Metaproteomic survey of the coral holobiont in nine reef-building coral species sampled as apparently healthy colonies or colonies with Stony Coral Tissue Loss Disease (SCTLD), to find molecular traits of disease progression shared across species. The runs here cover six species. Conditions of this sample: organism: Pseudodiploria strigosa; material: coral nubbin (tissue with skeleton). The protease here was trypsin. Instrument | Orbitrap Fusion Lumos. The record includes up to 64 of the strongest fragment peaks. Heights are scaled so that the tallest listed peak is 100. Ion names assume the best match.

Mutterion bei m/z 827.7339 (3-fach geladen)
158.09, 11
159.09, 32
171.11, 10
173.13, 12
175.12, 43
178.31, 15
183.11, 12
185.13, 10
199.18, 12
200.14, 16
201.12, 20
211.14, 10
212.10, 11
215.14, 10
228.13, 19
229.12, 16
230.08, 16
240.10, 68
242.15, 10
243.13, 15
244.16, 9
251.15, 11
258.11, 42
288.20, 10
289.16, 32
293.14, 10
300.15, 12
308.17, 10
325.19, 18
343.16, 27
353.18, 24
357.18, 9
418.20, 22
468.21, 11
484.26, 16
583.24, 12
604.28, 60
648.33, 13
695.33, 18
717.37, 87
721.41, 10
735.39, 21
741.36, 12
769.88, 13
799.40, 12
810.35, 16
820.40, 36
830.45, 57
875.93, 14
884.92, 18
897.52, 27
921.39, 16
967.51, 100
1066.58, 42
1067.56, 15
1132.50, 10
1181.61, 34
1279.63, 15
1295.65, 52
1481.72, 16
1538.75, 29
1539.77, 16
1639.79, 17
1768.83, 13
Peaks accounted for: y(1)-17 = 158.09, imm W = 159.09, y(1) = 175.12, internal NL-28 = 200.14, internal LD-28 = 201.12, internal LE-28 = 215.14, internal NL = 228.13, internal LD = 229.12, internal DN = 230.08, b(2)-18 = 240.10, internal QL = 242.15, internal LE = 243.13, internal HI = 251.15, b(2) = 258.11, y(2) = 289.16, internal LDN = 343.16, b(3)-18 = 353.18, internal QLD = 357.18, y(3) = 418.20, b(4)-18 = 468.21, y(7)^2 = 484.26, b(5)-17 = 583.24, y(4) = 604.28, y(10)^2 = 648.33, b(6)-18 = 695.33, y(5) = 717.37, y(11)^2 = 741.36, y(12)^2 = 769.88, y(13)^2 = 820.40, y(6) = 830.45, y(14)-18^2 = 875.93, y(14)^2 = 884.92, y(7) = 967.51, y(8) = 1066.58, y(9) = 1181.61, y(10) = 1295.65, y(11) = 1481.72, y(12) = 1538.75, y(13) = 1639.79, y(14) = 1768.83
Interpretation: EQLDNLETGWNDVHILWENR, probability 0.99
Modifications: none | Chemical formula: C109H161N31O36 | Theoretical neutral mass: 2480.1721 Da | Matched intensity: 78% | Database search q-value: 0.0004 | Observed mass: 2480.180 Da | Residues the ladder does not order: E1-Q2, L3-L6